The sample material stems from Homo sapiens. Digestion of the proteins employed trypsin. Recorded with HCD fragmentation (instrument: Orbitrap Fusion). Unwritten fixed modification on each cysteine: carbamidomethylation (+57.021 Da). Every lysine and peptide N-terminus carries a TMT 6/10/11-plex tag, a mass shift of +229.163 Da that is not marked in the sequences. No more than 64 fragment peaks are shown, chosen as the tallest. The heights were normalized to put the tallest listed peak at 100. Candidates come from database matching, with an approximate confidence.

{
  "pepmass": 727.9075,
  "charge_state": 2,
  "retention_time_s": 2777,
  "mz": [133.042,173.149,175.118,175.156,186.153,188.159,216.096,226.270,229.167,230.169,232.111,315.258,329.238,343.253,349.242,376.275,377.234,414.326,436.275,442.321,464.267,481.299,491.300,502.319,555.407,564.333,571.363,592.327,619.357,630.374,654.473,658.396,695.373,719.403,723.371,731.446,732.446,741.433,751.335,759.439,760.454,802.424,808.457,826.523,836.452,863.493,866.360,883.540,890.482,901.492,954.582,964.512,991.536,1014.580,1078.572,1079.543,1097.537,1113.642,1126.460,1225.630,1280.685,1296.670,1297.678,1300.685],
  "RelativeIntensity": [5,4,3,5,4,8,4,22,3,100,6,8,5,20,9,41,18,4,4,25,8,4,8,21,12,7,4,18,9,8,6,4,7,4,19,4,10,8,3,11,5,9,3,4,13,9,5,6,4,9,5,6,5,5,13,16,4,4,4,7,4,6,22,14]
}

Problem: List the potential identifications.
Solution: FSQMLQDK
Confidence: 0.99
Other candidates: none

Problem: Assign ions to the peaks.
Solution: 230.169 (whole tag), 349.242 (a1), 376.275 (y1), 377.234 (b1), 436.275 (a2), 464.267 (b2), 491.300 (y2), 564.333 (a3), 592.327 (b3), 619.357 (y3), 695.373 (a4), 719.403 (precursor-NH3²⁺), 723.371 (b4), 732.446 (y4), 808.457 (a5), 836.452 (b5), 863.493 (y5), 964.512 (b6), 991.536 (y6), 1078.572 (y7), 1079.543 (b7)

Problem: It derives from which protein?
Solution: Coiled-coil domain-containing protein 86 (CCDC86, Q9H6F5), residues 254 to 261.

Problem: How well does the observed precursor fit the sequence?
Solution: Calculated m/z 727.9075 implies an error of 0.0 ppm.

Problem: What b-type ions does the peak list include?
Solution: b1, b2, b3, b4, b5, b6 and b7.